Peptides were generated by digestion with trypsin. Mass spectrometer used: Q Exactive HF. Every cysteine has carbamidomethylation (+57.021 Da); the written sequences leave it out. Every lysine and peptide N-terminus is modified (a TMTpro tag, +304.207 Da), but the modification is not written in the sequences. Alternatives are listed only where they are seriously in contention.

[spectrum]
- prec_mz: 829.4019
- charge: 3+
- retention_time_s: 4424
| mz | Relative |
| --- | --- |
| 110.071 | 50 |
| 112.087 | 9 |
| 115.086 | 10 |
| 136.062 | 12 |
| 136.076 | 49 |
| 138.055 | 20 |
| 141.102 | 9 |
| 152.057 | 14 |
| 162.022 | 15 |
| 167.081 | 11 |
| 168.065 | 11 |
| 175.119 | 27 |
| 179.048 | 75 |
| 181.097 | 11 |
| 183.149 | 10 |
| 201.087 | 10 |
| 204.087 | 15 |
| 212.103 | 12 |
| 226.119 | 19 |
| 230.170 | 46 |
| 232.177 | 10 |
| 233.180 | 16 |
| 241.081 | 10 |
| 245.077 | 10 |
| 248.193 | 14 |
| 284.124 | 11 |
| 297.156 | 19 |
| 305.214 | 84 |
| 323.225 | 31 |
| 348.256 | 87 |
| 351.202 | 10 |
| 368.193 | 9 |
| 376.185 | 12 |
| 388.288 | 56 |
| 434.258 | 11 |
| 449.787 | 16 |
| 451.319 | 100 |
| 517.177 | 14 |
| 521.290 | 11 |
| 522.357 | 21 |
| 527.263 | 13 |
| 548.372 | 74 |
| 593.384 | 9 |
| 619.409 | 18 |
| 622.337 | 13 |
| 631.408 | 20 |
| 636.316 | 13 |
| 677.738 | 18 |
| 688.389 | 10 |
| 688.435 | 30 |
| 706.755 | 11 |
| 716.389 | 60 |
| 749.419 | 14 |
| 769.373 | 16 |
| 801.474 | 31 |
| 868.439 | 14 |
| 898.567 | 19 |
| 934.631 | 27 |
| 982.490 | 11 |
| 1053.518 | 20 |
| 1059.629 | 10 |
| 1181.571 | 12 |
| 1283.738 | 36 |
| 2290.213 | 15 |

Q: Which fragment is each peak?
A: 451.319 = y1+, 305.214 = tag ion, 548.372 = y2+, 688.435 = y4-H3PO4+, 1053.518 = b7+, 631.408 = y3-H3PO4+, 898.567 = y6-H3PO4+, 769.373 = b4+, 449.787 = y6-H3PO4++, 868.439 = b5+, 622.337 = b3+, 1181.571 = b8+, 521.290 = b2+, 982.490 = b6+

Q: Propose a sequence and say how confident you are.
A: SETM[+15.9949]VNAQQT[+79.9663]PLGT[+79.9663]PK
Confidence: 99%
Next best: none in contention

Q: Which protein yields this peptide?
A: Paralemmin-1 (Palm, Q920Q0), residues 132 to 147.

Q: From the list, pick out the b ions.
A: b2, b3, b4, b5, b6, b7 and b8.